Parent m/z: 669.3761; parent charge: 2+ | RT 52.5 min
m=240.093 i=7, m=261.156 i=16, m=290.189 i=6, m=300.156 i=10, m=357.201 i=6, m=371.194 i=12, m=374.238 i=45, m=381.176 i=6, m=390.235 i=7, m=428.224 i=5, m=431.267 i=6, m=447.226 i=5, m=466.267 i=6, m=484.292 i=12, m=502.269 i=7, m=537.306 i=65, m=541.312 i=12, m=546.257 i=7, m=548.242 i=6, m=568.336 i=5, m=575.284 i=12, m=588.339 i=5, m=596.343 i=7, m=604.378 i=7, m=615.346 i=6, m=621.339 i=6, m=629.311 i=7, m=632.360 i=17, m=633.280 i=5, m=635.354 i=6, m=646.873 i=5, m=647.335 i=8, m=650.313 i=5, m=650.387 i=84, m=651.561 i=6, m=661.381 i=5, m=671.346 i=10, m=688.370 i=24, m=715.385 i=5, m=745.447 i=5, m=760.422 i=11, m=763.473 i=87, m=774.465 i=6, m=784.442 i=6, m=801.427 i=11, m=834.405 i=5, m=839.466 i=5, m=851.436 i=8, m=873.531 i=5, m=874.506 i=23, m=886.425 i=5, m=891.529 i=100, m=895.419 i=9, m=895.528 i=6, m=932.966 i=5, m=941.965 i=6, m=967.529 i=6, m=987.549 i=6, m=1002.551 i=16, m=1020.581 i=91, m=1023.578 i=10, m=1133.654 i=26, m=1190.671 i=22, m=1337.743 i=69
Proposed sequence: FGIEQLIYLGGK
Reliability: very strong
Precursor mass error: -1.1 ppm
Matched intensity: 71%
Bonds covered: 9 of 11
Cleavage: one end was not made by the enzyme
Residues the ladder does not order: G10-K12
Ion assignments:
mz,ion
261.156,y3
290.189,a3
300.156,int GIE
371.194,int IEQ
374.238,y4
447.226,b4
502.269,y9-NH3^2+
537.306,y5
575.284,b5
650.387,y6
671.346,b6-NH3
688.370,b6
763.473,y7
874.506,y8-NH3
891.529,y8
1002.551,y9-H2O
1020.581,y9
1133.654,y10
1190.671,y11
1337.743,prec

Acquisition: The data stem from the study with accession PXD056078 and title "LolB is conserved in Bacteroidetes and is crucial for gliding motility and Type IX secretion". Biological source: Flavobacterium johnsoniae. Cleaved with trypsin. Acquisition instrument: timsTOF Pro.